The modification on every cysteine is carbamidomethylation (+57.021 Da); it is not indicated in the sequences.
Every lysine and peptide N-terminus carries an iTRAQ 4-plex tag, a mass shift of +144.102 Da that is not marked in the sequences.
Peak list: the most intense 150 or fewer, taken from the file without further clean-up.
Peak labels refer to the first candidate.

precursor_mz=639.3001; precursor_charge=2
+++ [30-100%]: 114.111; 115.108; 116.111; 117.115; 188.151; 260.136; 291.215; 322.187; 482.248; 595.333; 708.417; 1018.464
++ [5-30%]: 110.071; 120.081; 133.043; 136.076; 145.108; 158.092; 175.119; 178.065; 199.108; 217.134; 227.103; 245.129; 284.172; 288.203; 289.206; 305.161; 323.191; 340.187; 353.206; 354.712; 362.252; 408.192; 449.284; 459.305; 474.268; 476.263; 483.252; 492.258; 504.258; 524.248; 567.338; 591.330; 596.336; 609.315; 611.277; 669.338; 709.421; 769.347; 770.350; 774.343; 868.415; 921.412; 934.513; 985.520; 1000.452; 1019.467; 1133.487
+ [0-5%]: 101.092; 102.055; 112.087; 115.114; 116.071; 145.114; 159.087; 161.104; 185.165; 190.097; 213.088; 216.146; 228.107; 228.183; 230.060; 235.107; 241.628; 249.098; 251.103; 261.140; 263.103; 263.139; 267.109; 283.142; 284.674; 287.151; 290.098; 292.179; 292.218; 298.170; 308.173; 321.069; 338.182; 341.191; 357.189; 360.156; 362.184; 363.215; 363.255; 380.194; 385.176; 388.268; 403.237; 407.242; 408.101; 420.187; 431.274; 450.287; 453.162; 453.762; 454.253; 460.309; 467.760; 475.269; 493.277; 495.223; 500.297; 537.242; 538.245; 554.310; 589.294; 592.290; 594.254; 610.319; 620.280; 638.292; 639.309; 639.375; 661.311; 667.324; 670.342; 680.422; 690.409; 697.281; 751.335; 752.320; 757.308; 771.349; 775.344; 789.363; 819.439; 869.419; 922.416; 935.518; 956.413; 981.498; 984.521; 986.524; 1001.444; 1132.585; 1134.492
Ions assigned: [(175.119, "y1 +R"), (322.187, "y2 +F"), (524.248, "y4 +SD"), (611.277, "y5 +S"), (774.343, "y6 +Y"), (921.412, "y7 +F"), (1018.464, "y8 +P"), (260.136, "b1 +D"), (357.189, "b2 +P"), (504.258, "b3 +F"), (667.324, "b4 +Y"), (956.413, "b7 +SSD"), (158.092, "y1-NH3"), (305.161, "y2-NH3"), (420.187, "y3-NH3"), (594.254, "y5-NH3"), (1000.452, "y8-H2O"), (476.263, "a3"), (290.098, "internal-SSD"), (408.192, "internal-PFY"), (453.162, "internal-YSSD"), (495.223, "internal-PFYS"), (697.281, "internal-PFYSSD"), (112.087, "immonium R-NH3"), (120.081, "immonium F"), (136.076, "immonium Y"), (145.108, "tag ion"), (114.111, "reporter ion"), (115.108, "reporter ion"), (115.114, "reporter ion"), (116.111, "reporter ion"), (117.115, "reporter ion"), (261.140, "b1 isotope"), (323.191, "y2 isotope"), (775.344, "y6 isotope"), (922.416, "y7 isotope"), (1019.467, "y8 isotope")]
First choice: DPFYSSDFR [secure]
PTMs: only the fixed ones
Formula: C56[13C]3H80N13[15N]O18
Monoisotopic mass: 1276.5846 Da
Error: +0.8 ppm
Bonds covered: 7 of 8
Source protein: Calmin (Clmn, Q8C5W0)
Protein positions: 441-449
Precursor neutral mass: 1276.586 Da

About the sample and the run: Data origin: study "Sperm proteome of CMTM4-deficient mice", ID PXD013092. Sample from Mus musculus. Experimental condition: material: sperm; itraq mix: Cmtm4 knockout and wild type. Cleaved with trypsin. Data acquired on Q Exactive.